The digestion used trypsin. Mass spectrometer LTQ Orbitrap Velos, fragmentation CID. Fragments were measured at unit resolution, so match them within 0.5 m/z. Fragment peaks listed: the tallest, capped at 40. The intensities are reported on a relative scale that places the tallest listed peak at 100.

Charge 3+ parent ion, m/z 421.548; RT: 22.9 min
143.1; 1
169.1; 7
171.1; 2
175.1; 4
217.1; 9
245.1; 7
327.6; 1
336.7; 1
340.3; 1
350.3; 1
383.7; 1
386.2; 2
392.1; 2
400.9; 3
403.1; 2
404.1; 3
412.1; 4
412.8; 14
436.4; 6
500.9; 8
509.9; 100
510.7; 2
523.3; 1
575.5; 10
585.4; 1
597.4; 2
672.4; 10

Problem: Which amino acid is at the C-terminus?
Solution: R, that is, arginine.

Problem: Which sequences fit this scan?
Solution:
#1 LMFATSHTQAR (99%)

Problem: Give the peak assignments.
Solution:
175.1 → y1
217.1 → a2
245.1 → b2
400.9 → y7^2
509.9 → y9^2
575.5 → y10^2